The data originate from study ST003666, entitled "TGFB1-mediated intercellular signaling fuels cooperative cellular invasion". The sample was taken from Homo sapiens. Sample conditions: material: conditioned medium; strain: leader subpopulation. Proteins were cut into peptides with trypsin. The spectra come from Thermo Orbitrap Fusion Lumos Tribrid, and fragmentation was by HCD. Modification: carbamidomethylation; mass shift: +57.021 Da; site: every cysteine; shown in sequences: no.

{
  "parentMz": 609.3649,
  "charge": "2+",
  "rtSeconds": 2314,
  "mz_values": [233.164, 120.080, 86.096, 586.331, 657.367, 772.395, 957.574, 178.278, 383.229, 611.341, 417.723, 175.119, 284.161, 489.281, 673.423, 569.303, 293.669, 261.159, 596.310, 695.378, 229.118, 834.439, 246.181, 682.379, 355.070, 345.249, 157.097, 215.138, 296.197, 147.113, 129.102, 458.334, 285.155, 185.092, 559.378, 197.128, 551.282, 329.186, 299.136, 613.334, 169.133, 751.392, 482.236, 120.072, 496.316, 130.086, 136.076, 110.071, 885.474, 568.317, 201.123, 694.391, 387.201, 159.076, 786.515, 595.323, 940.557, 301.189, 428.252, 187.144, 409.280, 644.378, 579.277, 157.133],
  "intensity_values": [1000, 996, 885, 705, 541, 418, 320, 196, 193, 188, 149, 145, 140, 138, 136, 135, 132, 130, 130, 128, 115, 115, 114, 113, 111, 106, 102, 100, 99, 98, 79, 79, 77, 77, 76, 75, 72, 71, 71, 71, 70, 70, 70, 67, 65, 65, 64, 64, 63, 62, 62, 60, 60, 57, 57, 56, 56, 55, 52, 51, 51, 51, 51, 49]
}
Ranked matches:
* FIGNLNTLVVK: 99%
Mods: none | Calculated mass: 1216.7180 Da | Cleavages seen: 7 of 10 | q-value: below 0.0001 | Neutral mass: 1216.715 Da | Termini: one end was not made by the enzyme
Peak annotations:
mz,ion
86.096,immonium L/I
120.080,immonium F
129.102,y1-H2O
130.086,y1-NH3
147.113,y1
187.144,int TL-CO
197.128,int TL-H2O
215.138,int TL
233.164,a2
246.181,y2
261.159,b2
285.155,int IGN
345.249,y3
428.252,int NTLV
458.334,y4
559.378,y5
673.423,y6
957.574,y9